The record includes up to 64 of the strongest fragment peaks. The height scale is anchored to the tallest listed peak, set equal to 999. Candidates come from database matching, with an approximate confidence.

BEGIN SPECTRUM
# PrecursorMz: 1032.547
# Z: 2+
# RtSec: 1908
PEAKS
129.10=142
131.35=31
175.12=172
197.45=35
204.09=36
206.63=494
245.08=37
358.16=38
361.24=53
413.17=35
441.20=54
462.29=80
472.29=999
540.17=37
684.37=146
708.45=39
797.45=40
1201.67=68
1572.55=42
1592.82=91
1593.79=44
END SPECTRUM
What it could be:
1. KYLGGQTDKFEIPDPTVR	90%
PTMs: none
Molecular formula: C93H146N24O29
Theoretical neutral mass: 2063.0688 Da
Organism: Pyrococcus furiosus
Peak assignments: {"175.12": "y1 +R", "472.29": "y4 +PTV", "684.37": "y6 +PD", "797.45": "y7 +I", "1201.67": "y10 +KFE", "1592.82": "b14"}

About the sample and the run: Source species: Pyrococcus furiosus. Cleavage enzyme: trypsin. Tandem mass spectra were obtained on Q Exactive HF.